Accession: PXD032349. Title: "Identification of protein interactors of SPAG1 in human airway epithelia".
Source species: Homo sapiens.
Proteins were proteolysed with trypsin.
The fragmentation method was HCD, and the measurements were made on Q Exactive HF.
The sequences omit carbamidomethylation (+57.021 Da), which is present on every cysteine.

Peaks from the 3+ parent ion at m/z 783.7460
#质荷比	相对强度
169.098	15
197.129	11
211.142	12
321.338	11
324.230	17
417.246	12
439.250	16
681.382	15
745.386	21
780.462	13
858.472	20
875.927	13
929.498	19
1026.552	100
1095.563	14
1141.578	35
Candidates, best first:
1) PLLIEDVGEELDPALDNVLER: very high, 99%
Formula: C103H169N25O37; Precursor error: +2.1 ppm; Source protein: Dynein axonemal heavy chain 5 (DNAH5, Q8TE73); Residues: 3646-3666; Protein's organism: Homo sapiens; Measured neutral mass: 2348.216 Da; Order not shown by the fragments: P1-L2, I4-D6, G8-E10, D16-V18, L19-R21
Fragment matches: 417.246 [y3] | 745.386 [y6] | 858.472 [y7] | 929.498 [y8] | 1026.552 [y9] | 1141.578 [y10] | 211.142 [b2] | 324.230 [b3] | 681.382 [b6] | 780.462 [b7] | 1095.563 [b10] | 169.098 [internal PA]